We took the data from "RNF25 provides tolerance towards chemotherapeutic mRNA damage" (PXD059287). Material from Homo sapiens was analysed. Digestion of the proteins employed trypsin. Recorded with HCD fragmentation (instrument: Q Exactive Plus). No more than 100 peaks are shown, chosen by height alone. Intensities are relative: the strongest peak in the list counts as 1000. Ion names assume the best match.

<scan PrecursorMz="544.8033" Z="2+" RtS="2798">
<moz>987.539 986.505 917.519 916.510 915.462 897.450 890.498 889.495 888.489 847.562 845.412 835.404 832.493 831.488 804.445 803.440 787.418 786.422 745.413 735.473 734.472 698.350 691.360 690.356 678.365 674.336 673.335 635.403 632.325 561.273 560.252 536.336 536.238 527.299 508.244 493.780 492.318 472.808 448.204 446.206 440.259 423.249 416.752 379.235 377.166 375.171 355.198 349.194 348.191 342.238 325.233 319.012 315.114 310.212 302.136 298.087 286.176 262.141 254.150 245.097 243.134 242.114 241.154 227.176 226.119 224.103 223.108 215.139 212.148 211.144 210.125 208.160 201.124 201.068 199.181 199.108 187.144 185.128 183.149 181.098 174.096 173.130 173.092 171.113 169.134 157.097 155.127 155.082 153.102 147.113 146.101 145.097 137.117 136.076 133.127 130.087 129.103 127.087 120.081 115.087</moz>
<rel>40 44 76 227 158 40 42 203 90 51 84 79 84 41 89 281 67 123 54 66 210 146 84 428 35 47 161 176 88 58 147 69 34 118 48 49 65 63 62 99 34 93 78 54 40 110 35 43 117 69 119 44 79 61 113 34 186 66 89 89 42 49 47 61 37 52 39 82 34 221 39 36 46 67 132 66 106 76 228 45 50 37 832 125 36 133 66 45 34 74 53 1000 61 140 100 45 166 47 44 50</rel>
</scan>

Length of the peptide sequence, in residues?
Its length is 10 residues.

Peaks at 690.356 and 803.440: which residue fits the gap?
Spacing 113.084 -> leucine or isoleucine (L/I), residue mass 113.084.

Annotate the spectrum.
155.127 (y(1)+), 325.233 (y(3)+), 440.259 (y(4)+), 690.356 (y(6)+), 803.440 (y(7)+), 173.092 (b(2)+), 286.176 (b(3)+), 137.117 (y(1)-H2O+), 673.335 (y(6)-NH3+), 155.082 (b(2)-H2O+), 145.097 (a(2)+), 136.076 (Imm-Y), 146.101 (a(2)+ 13C), 174.096 (b(2)+ 13C), 674.336 (y(6)-NH3+ 13C), 691.360 (y(6)+ 13C), 804.445 (y(7)+ 13C)

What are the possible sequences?
TALIYSDGLK(+8.01) (90%)

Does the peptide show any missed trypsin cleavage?
No missed cleavages.